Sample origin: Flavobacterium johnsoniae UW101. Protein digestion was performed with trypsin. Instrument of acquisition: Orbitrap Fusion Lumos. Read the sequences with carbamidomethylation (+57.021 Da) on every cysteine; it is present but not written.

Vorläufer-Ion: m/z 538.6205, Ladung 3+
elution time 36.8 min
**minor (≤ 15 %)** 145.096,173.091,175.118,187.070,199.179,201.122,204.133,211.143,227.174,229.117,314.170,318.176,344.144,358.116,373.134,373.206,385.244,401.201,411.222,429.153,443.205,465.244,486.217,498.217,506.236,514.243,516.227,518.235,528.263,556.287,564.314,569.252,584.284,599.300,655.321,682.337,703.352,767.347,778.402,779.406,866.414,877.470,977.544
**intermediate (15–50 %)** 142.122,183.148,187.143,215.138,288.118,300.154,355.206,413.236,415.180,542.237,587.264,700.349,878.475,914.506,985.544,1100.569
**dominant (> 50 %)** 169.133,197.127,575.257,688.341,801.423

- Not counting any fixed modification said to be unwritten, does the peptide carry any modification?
  Yes, the following: dioxidation on M12.

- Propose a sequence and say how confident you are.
  ITADIDAIILGM[Dioxidation]HAK
Est. probability: 90%
Competing matches: none in contention

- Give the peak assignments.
  int TA-28 145.096 | int TA 173.091 | int AD 187.070 | a2 187.143 | b2-18 197.127 | int II-28 199.179 | y2-17 201.122 | b2 215.138 | int II 227.174 | int DI 229.117 | int TAD 288.118 | int ADI 300.154 | int DID 344.144 | y3 355.206 | int GM[Dioxidation]H 358.116 | a4 373.206 | b4 401.201 | int IDAI 413.236 | int ADID 415.180 | int GM[Dioxidation]HA 429.153 | y4 518.235 | y5 575.257 | b7-18 682.337 | y6 688.341 | b7 700.349 | y7 801.423 | y8 914.506 | y9 985.544 | y10 1100.569